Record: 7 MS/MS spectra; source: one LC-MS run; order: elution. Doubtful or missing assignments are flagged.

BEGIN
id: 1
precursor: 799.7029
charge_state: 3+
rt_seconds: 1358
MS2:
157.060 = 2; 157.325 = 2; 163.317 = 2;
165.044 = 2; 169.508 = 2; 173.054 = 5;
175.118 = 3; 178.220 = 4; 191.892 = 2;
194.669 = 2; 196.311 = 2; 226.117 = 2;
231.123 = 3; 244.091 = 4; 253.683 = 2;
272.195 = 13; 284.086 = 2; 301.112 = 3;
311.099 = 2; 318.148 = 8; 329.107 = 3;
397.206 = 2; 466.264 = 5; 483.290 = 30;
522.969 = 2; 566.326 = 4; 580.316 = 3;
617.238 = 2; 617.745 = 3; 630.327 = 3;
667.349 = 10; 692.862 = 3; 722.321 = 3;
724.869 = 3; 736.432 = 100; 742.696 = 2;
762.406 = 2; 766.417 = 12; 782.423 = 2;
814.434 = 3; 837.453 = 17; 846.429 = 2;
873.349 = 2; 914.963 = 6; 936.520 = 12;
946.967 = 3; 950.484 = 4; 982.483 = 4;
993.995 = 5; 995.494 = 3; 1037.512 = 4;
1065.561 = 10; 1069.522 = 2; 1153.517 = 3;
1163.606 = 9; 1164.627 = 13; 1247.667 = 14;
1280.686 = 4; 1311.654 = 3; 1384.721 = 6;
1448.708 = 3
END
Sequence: GDSSSASDNKHM[+15.9949]VEVAVSK[+57.0215]YGR [leaning]
Peak identities: 173.054 b_2, 175.118 y_1, 329.107 b_4-18, 580.316 y_4, 617.238 b_12^2+, 617.745 b_12^2+ isotope, 667.349 y_5, 692.862 y_12-64^2+, 724.869 y_12^2+, 766.417 y_6, 837.453 y_7, 914.963 y_16-64^2+, 936.520 y_8, 946.967 y_16^2+, 950.484 y_17-64^2+, 982.483 y_17^2+, 1037.512 y_19-64^2+, 1065.561 y_9, 1069.522 y_19^2+, 1164.627 y_10, 1247.667 y_11-64, 1311.654 y_11, 1384.721 y_12-64, 1448.708 y_12

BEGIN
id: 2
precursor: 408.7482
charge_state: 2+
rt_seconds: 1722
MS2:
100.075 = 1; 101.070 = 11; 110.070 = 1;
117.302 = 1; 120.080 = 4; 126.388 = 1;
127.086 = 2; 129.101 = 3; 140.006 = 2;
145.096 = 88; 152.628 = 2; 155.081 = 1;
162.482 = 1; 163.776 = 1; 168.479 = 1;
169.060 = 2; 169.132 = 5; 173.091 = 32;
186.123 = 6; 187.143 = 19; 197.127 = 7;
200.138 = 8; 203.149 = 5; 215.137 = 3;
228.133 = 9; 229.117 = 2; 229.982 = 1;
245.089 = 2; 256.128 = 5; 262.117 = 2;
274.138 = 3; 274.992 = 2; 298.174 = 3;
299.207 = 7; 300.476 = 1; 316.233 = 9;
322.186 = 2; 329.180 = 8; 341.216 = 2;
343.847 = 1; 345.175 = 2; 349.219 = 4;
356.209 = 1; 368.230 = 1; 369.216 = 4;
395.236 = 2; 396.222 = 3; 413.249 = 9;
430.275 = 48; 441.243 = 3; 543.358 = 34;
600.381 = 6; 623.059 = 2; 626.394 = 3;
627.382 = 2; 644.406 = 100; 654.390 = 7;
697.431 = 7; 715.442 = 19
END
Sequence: TATINIR[+28.0313] [fairly confident]
Chemical formula: C35H65N11O11
Matched intensity: 84%
Order not shown by the fragments: none
Peak identities: 145.096 a_2, 155.081 b_2-18, 173.091 b_2, 186.123 y_1-17, 187.143 internal TI-28, 197.127 internal TI-18, 200.138 internal IN-28, 203.149 y_1, 215.137 internal TI, 228.133 internal IN, 256.128 b_3-18, 274.138 b_3, 299.207 y_2-17, 316.233 y_2, 329.180 internal TIN, 341.216 internal INI, 349.219 y_6-18^2+, 413.249 y_3-17, 430.275 y_3, 543.358 y_4, 626.394 y_5-18, 627.382 y_5-17, 644.406 y_5, 697.431 y_6-18, 715.442 y_6

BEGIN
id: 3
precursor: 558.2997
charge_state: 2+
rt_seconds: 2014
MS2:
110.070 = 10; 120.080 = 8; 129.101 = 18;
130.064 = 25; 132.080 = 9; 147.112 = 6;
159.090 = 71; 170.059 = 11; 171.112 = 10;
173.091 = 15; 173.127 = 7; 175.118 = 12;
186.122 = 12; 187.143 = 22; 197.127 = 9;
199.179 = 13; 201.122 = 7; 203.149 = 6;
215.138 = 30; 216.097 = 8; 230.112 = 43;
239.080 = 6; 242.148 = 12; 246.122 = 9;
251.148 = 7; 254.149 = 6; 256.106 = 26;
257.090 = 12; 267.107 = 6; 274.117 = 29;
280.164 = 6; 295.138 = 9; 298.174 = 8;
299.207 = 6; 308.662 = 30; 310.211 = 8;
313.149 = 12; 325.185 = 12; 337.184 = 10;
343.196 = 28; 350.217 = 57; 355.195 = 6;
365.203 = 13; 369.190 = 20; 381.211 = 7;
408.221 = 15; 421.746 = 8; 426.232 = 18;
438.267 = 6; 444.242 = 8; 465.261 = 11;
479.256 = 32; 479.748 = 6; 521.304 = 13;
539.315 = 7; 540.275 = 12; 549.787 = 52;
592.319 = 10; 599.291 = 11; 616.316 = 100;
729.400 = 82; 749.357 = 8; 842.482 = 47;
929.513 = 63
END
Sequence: WSIIHEFR[+28.0313] [fairly confident]
Chemical formula: C54H78N14O12
Matched intensity: 60%
Order not shown by the fragments: none
Peak identities: 110.070 imm. H, 120.080 imm. F, 159.090 imm. W, 173.127 internal SI-28, 186.122 y_1-17, 201.122 internal SI, 203.149 y_1, 246.122 a_2, 251.148 internal IH, 256.106 b_2-18, 267.107 internal HE, 274.117 b_2, 308.662 y_4^2+, 350.217 y_2, 365.203 y_5^2+, 369.190 b_3-18, 421.746 y_6^2+, 465.261 y_7^2+, 479.256 y_3, 549.787 precursor-17^2+, 599.291 y_4-17, 616.316 y_4, 729.400 y_5, 842.482 y_6, 929.513 y_7

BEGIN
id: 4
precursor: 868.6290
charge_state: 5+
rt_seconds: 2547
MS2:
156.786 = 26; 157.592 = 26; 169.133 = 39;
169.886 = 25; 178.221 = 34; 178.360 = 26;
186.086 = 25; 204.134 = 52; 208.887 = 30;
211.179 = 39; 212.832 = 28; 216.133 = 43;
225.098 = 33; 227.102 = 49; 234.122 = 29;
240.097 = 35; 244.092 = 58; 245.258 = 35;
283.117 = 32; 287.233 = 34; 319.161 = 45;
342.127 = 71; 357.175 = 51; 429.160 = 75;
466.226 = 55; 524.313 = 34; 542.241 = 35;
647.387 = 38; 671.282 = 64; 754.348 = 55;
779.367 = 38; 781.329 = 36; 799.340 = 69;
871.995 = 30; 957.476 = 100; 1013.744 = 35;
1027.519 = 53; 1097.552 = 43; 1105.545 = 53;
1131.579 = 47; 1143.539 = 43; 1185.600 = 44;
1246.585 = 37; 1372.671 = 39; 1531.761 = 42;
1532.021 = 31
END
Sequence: PEDSIEQINFDEINELAISKPLVSHIYTADPSAHVFN[+0.9840]GK [fairly confident]
Chemical formula: C194H296N48O65
Matched intensity: 43%
Order not shown by the fragments: P1-E2, I8-K20, P21-T28, A29-D30, P31-V35, G38-K39
Peak identities: 204.134 y_2, 227.102 b_2, 319.161 y_3, 342.127 b_3, 357.175 internal EIN, 429.160 b_4, 466.226 y_4, 542.241 b_5, 647.387 internal PLVSHI, 671.282 b_6, 781.329 b_7-18, 799.340 b_7, 957.476 y_9, 1027.519 y_19^2+, 1143.539 y_11

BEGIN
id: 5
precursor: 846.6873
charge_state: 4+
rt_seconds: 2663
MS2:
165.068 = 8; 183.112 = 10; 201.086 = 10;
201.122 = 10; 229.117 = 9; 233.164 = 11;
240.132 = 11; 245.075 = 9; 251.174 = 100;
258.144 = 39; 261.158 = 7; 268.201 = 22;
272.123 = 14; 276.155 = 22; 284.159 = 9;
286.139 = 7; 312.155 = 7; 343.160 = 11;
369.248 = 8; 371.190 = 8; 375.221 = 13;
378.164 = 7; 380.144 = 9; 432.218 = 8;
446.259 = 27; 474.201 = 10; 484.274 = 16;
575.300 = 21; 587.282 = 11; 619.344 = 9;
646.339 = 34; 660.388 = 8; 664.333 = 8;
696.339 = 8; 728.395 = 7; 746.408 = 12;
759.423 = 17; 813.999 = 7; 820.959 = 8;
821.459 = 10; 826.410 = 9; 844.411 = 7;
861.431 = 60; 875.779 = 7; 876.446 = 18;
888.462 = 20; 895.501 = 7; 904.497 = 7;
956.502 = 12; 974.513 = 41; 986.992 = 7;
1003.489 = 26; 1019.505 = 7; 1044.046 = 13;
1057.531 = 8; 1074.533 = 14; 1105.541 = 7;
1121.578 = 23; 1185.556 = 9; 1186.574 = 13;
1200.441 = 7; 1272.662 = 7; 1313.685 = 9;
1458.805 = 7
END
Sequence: [+26.0157]-LKTDYVDLFLLHRPSPLM[+15.9949]QADEIAEAVEK [leaning]
Peak identities: 201.086 internal AE, 201.122 internal DL-28, 229.117 internal DL, 233.164 internal LF-28, 245.075 internal DE, 251.174 b_2-17, 258.144 y_2-18, 261.158 internal LF, 268.201 b_2, 272.123 internal AEA, 276.155 y_2, 369.248 b_3, 371.190 internal AEAV, 375.221 y_3, 378.164 internal DYV, 380.144 internal TDY, 446.259 y_4, 484.274 b_4, 575.300 y_5, 646.339 y_6, 728.395 b_6-18, 746.408 b_6, 759.423 y_7, 820.959 b_13^2+, 821.459 b_13^2+ isotope, 844.411 b_7-17, 861.431 b_7, 875.779 b_22^3+, 888.462 y_8, 956.502 b_8-18, 974.513 b_8, 1003.489 y_9, 1074.533 y_10, 1121.578 b_9, 1185.556 y_11-17

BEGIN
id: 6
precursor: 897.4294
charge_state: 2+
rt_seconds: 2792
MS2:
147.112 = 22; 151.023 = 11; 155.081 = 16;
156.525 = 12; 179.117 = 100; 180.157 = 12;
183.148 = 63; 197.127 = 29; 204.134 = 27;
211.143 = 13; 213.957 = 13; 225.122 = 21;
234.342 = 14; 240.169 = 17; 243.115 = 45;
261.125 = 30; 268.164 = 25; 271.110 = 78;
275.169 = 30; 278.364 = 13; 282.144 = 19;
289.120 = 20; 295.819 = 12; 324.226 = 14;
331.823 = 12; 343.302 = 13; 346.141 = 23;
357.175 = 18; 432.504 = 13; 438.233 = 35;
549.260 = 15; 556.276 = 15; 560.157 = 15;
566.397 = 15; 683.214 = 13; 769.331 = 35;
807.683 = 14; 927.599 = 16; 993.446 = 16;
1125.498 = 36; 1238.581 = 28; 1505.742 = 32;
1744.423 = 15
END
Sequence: [+42.0106]-M[+15.9949]VGPIIDQLSDEYAGK [leaning]
Peak identities: 147.112 y_1, 155.081 internal GP, 183.148 internal PI-28, 204.134 y_2, 211.143 internal PI, 225.122 b_2-64, 261.125 a_2, 268.164 internal GPI, 271.110 b_2-18, 275.169 y_3, 282.144 b_3-64, 289.120 b_2, 324.226 internal PII, 346.141 b_3, 357.175 internal IDQ, 438.233 y_4, 549.260 y_5-18, 556.276 b_5, 769.331 y_7, 993.446 y_9-17, 1125.498 y_10, 1238.581 y_11, 1505.742 y_14

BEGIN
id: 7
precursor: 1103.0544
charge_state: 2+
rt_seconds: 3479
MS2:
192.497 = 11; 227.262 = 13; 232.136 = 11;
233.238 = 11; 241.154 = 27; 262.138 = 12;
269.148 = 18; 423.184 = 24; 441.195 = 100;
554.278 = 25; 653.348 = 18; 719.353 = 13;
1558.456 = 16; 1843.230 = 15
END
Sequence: [+26.0157]-ELGDIVYVEVETLDQTLDK [tentative]
Peak identities: 241.154 a_2, 262.138 y_2, 269.148 b_2, 423.184 b_4-18, 441.195 b_4, 554.278 b_5, 653.348 b_6, 719.353 y_6

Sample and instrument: In terms of species, the sample is from Flavobacterium johnsoniae UW101. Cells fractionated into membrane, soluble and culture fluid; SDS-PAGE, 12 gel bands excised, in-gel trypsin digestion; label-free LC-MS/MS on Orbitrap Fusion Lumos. Digestion protease: trypsin. Measured on Orbitrap Fusion Lumos.